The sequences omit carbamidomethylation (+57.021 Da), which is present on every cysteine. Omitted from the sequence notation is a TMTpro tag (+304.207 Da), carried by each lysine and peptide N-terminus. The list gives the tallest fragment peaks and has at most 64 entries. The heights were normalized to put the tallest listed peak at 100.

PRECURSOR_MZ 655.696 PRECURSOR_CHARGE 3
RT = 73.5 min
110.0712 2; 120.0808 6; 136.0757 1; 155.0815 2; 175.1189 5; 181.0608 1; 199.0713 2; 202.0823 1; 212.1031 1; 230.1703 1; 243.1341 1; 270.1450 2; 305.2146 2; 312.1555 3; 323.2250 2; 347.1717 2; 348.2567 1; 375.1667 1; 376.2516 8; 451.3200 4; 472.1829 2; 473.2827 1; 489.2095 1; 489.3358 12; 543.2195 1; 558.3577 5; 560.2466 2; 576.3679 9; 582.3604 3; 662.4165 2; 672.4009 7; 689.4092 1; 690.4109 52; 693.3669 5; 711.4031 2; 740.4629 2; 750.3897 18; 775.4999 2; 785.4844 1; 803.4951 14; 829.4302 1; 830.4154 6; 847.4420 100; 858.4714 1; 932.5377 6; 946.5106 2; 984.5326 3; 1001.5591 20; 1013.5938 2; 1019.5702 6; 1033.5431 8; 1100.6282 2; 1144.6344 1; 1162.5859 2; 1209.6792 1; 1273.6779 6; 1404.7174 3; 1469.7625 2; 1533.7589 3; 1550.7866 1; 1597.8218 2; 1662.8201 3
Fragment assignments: 136.0757 -> imm. Y, 155.0815 -> PG internal, 175.1189 -> y1, 202.0823 -> SN internal, 212.1031 -> PGG internal, 243.1341 -> LE internal, 305.2146 -> whole tag, 348.2567 -> a1, 375.1667 -> PGGY internal, 376.2516 -> b1, 473.2827 -> y4, 489.2095 -> PGGYN internal, 489.3358 -> b2, 558.3577 -> b3-H2O, 560.2466 -> PGGYNA internal, 576.3679 -> b3, 662.4165 -> a4, 672.4009 -> b4-H2O, 690.4109 -> b4, 693.3669 -> y6, 750.3897 -> y7, 775.4999 -> a5, 785.4844 -> b5-H2O, 803.4951 -> b5, 830.4154 -> y8-NH3, 847.4420 -> y8, 932.5377 -> b6, 946.5106 -> y9, 1001.5591 -> b7-H2O, 1019.5702 -> b7, 1033.5431 -> y10, 1100.6282 -> b8-H2O, 1162.5859 -> y11
Call: ALSNLESVPGGYNALR, 99%
Elemental formula: C80[13C]7H142N22[15N]2O27
Explained intensity: 83%
Bond coverage: 12 of 15
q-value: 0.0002
Observed mass: 1964.066 Da
Residues the ladder does not order: G11-Y12, N13-L15

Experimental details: Source species: Rattus norvegicus. Sample details: material: hippocampus; time: aged (70 weeks old at start); tmt mix: ethanol gavage and water gavage rats; fraction: 4. Digestion protease: trypsin. Spectrometer: Q Exactive HF.